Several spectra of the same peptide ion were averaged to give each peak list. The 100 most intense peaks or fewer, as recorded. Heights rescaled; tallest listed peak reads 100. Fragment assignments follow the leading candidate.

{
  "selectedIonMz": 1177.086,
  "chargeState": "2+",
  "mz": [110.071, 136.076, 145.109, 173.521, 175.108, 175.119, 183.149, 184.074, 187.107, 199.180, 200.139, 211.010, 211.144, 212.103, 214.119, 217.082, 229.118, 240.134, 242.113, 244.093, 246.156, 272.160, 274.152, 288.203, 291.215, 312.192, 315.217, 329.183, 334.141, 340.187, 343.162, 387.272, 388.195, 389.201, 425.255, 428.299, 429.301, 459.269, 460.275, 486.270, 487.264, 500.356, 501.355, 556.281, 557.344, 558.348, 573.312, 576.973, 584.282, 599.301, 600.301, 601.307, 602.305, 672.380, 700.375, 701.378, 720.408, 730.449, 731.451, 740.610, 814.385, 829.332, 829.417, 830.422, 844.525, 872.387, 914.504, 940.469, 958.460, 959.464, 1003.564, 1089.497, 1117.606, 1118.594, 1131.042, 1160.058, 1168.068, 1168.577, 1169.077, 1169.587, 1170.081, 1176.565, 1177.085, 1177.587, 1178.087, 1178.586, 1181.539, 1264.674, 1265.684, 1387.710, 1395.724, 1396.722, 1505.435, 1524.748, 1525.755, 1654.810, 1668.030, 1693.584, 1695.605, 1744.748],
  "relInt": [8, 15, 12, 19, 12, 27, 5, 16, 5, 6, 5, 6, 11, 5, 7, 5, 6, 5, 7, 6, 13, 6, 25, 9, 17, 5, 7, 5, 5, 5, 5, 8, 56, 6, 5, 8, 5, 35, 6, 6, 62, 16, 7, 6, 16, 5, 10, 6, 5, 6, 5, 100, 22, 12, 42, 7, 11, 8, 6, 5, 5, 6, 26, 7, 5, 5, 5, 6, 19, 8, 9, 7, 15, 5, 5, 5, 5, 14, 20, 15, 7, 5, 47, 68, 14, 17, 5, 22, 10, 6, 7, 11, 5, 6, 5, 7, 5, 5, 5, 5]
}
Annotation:
y1	175.12
y2	288.20
y3	387.27
y4	500.36
y6	730.45
y8	1003.56
y9	1117.61
y10	1264.67
y11	1395.72
y12	1524.75
b1	274.15
b2	388.20
b3	487.26
b4	601.31
b5	700.38
b6	829.42
b7	958.46
b8	1089.50
b4-17	584.28
a1	246.16
a3	459.27
a4	573.31
a5	672.38
parent-17^2	1168.58
parent^2	1177.09
internal NV	214.12
internal VE	229.12
internal NVE	343.16
tag ion	145.11
b2 M+1	389.20
a3 M+1	460.28
y4 M+1	501.36
b4 M+1	602.31
b5 M+1	701.38
y6 M+1	731.45
b6 M+1	830.42
b7 M+1	959.46
y9 M+1	1118.59
parent-17^2 M+1	1169.08
parent-17^2 M+2	1169.59
parent-17^2 M+3	1170.08
parent^2 M+1	1177.59
parent^2 M+2	1178.09
parent^2 M+3	1178.59
y10 M+1	1265.68
y11 M+1	1396.72
y12 M+1	1525.76
Candidates, best first:
1. (+144.10)-ENVNVEEMFNC(+57.02)ITELVLR	99%
Chemical formula: C98[13C]3H165N26[15N]O33S2
Calculated monoisotopic mass: 2352.1576 Da
Intensity explained: 71%
Backbone bonds with an ion: 15 of 17

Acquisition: Organism of origin: Plasmodium falciparum. The experiment used HCD for fragmentation.